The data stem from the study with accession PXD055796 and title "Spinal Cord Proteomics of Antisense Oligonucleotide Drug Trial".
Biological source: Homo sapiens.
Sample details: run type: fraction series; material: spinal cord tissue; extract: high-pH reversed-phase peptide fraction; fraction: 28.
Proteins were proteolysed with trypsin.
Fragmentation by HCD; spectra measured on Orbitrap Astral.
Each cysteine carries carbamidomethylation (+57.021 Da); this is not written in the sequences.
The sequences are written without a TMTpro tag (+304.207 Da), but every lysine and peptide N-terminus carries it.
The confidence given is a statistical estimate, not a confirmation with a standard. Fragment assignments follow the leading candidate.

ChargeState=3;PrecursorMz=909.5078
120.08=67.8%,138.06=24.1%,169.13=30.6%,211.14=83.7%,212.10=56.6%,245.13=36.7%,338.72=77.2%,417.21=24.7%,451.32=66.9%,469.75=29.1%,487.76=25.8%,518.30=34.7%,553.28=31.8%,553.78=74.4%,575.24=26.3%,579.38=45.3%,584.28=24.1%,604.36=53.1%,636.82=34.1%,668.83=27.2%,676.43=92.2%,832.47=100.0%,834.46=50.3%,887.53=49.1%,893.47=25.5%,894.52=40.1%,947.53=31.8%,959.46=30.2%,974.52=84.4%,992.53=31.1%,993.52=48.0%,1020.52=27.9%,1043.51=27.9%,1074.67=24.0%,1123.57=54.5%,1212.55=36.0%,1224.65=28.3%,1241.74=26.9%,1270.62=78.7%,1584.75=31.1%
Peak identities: 451.32 y1 +K, 579.38 y2 +Q, 676.43 y3 +P, 338.72 y3 2+, 887.53 y5 +PN, 604.36 b3 +DLA, 834.46 b5 +TE, 992.53 b7 +GT, 1123.57 b8 +M, 1270.62 b9 +F, 974.52 b7-H2O, 211.14 PL internal, 212.10 PN internal, 245.13 FP internal, 120.08 immonium F
Peptide call: DLATEGTMFPLLVFPNPQK (prob. 99%)
Modifications: only the fixed ones
Chemical formula: C114[13C]14H202N24[15N]4O34S
Backbone bonds with an ion: 9 of 18
Order not shown by the fragments: D1-A3, T4-E5, G6-T7, P10-F14, P15-N16